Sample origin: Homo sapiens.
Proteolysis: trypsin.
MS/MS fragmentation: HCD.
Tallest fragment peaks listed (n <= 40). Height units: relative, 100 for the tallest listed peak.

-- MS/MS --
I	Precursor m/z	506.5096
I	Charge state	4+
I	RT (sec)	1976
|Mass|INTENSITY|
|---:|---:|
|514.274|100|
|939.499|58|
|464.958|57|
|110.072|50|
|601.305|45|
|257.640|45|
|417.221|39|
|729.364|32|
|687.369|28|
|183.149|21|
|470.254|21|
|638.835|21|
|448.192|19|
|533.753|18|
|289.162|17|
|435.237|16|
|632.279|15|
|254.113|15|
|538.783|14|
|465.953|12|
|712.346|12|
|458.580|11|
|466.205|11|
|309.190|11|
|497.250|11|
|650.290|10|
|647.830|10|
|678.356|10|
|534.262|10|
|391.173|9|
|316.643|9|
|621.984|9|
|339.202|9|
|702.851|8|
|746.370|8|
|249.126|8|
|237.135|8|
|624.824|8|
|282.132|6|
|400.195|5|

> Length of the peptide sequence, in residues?
Length: 18 residues.

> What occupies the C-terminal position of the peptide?
R, arginine.

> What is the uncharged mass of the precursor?
2022.009 Da; that is (m/z − 1.00728) times 4.

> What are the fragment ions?
| m/z | ion |
|---|---|
| 289.162 | y_2 |
| 417.221 | y_3 |
| 514.274 | y_4 |
| 257.640 | y_4^2 |
| 601.305 | y_5 |
| 729.364 | y_6 |
| 939.499 | y_8 |
| 470.254 | y_8^2 |
| 538.783 | y_9^2 |
| 638.835 | y_11^2 |
| 687.369 | y_12^2 |
| 458.580 | y_12^3 |
| 466.205 | b_4 |
| 282.132 | b_5^2 |
| 650.290 | b_6 |
| 647.830 | b_12^2 |
| 400.195 | y_3-NH3 |
| 497.250 | y_4-NH3 |
| 249.126 | y_4-NH3^2 |
| 678.356 | y_12-H2O^2 |
| 254.113 | b_2-H2O |
| 391.173 | b_3-H2O |
| 448.192 | b_4-H2O |
| 632.279 | b_6-H2O |
| 316.643 | b_6-H2O^2 |
| 533.753 | b_10-H2O^2 |
| 702.851 | b_13-H2O^2 |
| 746.370 | b_14-H2O^2 |
| 237.135 | internal VH |
| 339.202 | internal PIQ |
| 435.237 | internal PTVH |
| 110.072 | immonium H |

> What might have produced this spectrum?
(ac)-TQHGPSPTVHPIQSPQNR (0.99)

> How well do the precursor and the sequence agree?
Calculated m/z 506.5081 implies an error of +3.0 ppm.